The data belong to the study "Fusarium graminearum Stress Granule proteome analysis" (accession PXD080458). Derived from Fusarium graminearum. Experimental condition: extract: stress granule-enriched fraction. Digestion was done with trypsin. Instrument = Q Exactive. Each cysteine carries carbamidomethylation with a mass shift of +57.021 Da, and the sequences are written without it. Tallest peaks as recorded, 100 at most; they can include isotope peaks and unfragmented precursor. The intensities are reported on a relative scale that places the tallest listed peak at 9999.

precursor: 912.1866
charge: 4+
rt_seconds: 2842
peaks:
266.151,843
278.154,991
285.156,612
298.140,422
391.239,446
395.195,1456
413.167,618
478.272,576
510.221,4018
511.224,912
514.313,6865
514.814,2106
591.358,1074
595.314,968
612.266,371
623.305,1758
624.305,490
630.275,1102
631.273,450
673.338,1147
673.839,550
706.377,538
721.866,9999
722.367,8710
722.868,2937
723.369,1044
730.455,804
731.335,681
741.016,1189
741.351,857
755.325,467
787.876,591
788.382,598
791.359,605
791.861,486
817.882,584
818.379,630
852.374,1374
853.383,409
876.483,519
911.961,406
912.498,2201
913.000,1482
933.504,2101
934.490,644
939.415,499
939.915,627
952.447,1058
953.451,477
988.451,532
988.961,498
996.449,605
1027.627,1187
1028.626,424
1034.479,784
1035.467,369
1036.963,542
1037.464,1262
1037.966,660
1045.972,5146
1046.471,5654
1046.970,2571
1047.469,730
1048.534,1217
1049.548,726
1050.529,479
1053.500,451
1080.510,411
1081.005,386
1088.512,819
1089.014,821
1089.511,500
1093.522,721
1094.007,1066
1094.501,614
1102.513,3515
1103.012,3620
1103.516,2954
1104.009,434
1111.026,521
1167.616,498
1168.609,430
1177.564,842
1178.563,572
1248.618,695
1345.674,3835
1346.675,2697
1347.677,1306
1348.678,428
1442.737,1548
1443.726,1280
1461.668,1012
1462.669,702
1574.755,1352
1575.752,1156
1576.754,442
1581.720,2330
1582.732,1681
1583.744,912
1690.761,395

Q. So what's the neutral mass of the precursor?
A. The neutral mass is 3644.717 Da, from (m/z − 1.00728) × 4.

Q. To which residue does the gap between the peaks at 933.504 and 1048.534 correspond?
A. A difference of 115.030 is observed; it matches aspartate (D), residue mass 115.027.

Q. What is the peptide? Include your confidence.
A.
#1 VNATEDPKDSAQSHTPPAEDLPPAEDGGLDLSLMK, confident

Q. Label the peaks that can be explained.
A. 278.154 is y2; 391.239 is y3; 478.272 is y4; 591.358 is y5; 706.377 is y6; 876.483 is y8; 933.504 is y9; 1048.534 is y10; 1177.564 is y11; 1248.618 is y12; 1345.674 is y13; 673.338 is y13^2; 1442.737 is y14; 721.866 is y14^2; 285.156 is b3; 630.275 is b6; 1581.720 is b15; 791.359 is b15^2; 988.451 is b19^2; 1045.972 is b20^2; 1102.513 is b21^2; 612.266 is b6-H2O; 952.447 is b9-H2O; 1036.963 is b20-H2O^2; 1037.464 is b20-NH3^2; 1093.522 is b21-H2O^2; 1094.007 is b21-NH3^2; 1461.668 is b29-H2O^2; 266.151 is int. PPA; 298.140 is int. PAE; 395.195 is int. PPAE; 413.167 is int. PAED; 510.221 is int. PPAED; 623.305 is int. PPAEDL; 511.224 is int. PPAED isotope; 624.305 is int. PPAEDL isotope; 631.273 is b6 isotope; 673.839 is y13^2 isotope; 722.367 is y14^2 isotope; 722.868 is y14^2 2nd isotope; 723.369 is y14^2 3rd isotope; 791.861 is b15^2 isotope; 953.451 is b9-H2O isotope; 1037.966 is b20-NH3^2 isotope; 1046.471 is b20^2 isotope; 1046.970 is b20^2 2nd isotope; 1047.469 is b20^2 3rd isotope; 1094.501 is b21-NH3^2 isotope; 1103.012 is b21^2 isotope; 1103.516 is b21^2 2nd isotope; 1104.009 is b21^2 3rd isotope; 1178.563 is y11 isotope; 1346.675 is y13 isotope; 1347.677 is y13 2nd isotope; 1348.678 is y13 3rd isotope; 1582.732 is b15 isotope; 1583.744 is b15 2nd isotope

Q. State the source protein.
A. Translation initiation factor IF2/IF5 domain-containing protein (FG09966.1, A0A098DBD4, Gibberella zeae), residues 2 to 36.

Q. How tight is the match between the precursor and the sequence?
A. The calculated m/z equals 912.1861; accordingly, the error equals +0.6 ppm.

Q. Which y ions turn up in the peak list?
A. y2, y3, y4, y5, y6, y8, y9, y10, y11, y12, y13 and y14.